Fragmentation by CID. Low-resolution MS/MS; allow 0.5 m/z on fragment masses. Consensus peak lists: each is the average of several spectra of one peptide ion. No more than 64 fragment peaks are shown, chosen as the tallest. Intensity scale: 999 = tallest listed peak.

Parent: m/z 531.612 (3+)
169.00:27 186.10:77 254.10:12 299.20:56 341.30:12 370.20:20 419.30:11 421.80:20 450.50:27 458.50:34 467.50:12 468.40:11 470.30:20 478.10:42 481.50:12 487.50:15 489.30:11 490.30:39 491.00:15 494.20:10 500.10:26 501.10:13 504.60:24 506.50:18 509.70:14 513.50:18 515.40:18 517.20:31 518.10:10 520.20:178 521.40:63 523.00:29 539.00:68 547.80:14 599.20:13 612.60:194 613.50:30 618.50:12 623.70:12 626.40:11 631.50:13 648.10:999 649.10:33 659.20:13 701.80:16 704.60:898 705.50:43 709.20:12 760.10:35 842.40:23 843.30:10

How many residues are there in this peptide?
The peptide has 14 residues.

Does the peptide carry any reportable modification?
None to report.

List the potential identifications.
* GQIAFPHPFQEPPK | 0.99

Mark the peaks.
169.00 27 b(2)-NH3
186.10 77 b(2)
254.10 12 ?
299.20 56 b(3)
341.30 12 ?
370.20 20 b(4)
419.30 11 ?
421.80 20 y(7)^2+
450.50 27 ?
458.50 34 ?
467.50 12 ?
468.40 11 ?
470.30 20 y(4)
478.10 42 ?
481.50 12 ?
487.50 15 ?
489.30 11 ?
490.30 39 y(8)^2+
491.00 15 ?
494.20 10 ?
500.10 26 ?
501.10 13 ?
504.60 24 ?
506.50 18 ?
509.70 14 ?
513.50 18 ?
515.40 18 ?
517.20 31 b(5)
518.10 10 b(5) isotope
520.20 178 ?
521.40 63 ?
523.00 29 ?
539.00 68 y(9)^2+
547.80 14 ?
599.20 13 ?
612.60 194 y(10)^2+
613.50 30 ?
618.50 12 ?
623.70 12 ?
626.40 11 ?
631.50 13 ?
648.10 999 y(11)^2+
649.10 33 ?
659.20 13 ?
701.80 16 ?
704.60 898 y(12)^2+
705.50 43 ?
709.20 12 ?
760.10 35 ?
842.40 23 y(7)
843.30 10 y(7) isotope